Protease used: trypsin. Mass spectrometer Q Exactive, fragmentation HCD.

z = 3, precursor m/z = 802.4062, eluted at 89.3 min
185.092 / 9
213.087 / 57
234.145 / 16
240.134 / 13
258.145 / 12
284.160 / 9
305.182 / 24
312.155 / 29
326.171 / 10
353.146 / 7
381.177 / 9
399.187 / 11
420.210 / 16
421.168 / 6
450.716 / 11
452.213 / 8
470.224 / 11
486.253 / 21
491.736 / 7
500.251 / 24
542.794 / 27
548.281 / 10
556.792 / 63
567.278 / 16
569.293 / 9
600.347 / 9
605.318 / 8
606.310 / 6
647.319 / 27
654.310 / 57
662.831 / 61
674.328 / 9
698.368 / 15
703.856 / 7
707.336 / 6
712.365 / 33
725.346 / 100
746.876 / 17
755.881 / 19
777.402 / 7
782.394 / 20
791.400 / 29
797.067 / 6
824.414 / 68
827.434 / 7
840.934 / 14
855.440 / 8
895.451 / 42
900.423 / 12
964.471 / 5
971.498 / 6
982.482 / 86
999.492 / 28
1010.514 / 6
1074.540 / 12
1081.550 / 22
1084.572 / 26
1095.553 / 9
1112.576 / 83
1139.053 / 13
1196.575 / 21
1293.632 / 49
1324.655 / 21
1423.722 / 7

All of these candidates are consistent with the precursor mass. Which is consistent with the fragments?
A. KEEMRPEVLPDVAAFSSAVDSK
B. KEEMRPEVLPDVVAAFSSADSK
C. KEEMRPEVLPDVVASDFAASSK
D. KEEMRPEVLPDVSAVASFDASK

The peptide is KEEMRPEVLPDVSAVASFDASK (D).

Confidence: high
Annotated peaks:
725.346 → y7
982.482 → y10
1112.576 → b9
824.414 → y8
556.792 → b9²⁺
662.831 → b11²⁺
654.310 → y6
213.087 → internal PD
1293.632 → y13
895.451 → y9
712.365 → b12²⁺
791.400 → b14²⁺
312.155 → internal PDV
999.492 → b8
647.319 → y13²⁺
500.251 → b8²⁺
305.182 → y3
1081.550 → y11
1196.575 → y12
1324.655 → b11
782.394 → b14-H2O²⁺
755.881 → b13²⁺
746.876 → b13-H2O²⁺
234.145 → y2
567.278 → y5
420.210 → y4
840.934 → b15²⁺
1139.053 → y21²⁺
240.134 → b2-H2O
900.423 → b7
258.145 → b2
1074.540 → y20²⁺
399.187 → internal PDVS
470.224 → internal PDVSA
450.716 → b7²⁺
548.281 → b9-NH3²⁺
326.171 → internal PEV
185.092 → b3-H2O²⁺
1095.553 → b9-NH3
569.293 → internal PDVSAV
674.328 → b5
605.318 → b10²⁺
1423.722 → b12
703.856 → y14²⁺
707.336 → y7-H2O
971.498 → a8
964.471 → y10-H2O